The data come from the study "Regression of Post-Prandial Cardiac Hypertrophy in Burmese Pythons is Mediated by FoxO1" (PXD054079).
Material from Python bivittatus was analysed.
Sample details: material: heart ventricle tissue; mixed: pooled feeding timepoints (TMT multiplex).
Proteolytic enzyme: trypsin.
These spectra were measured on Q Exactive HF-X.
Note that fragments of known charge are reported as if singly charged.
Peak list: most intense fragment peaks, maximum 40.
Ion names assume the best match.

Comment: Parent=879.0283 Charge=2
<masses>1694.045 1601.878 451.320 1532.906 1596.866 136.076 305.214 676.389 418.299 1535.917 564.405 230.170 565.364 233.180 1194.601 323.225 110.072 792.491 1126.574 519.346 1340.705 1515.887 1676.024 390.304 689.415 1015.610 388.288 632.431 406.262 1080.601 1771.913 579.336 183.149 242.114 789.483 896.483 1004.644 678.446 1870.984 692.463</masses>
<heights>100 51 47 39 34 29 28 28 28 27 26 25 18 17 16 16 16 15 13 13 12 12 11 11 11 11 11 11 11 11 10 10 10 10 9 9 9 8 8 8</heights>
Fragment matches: 305.21: intact tag, 406.26: b1, 451.32: y1, 565.36: y2, 678.45: y3, 689.42: b4-64, 792.49: y4, 1004.64: y6, 1015.61: b7-64
Proposed peptides:
1. [+304.2071]-TSM[+15.9949]IVLNINK[+304.2071] (almost certain, 99%)
Modifications: a TMTpro tag on the N-terminus, oxidation on M3 and a TMTpro tag on K10
Explained intensity: 20%
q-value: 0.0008
Protein: Supervillin isoform X1 (SVIL, A0A9F5IXR4)
Position in protein: 2024-2033
Protein's organism: Python bivittatus
Order not fixed by the main ion series: S2-I4, V5-L6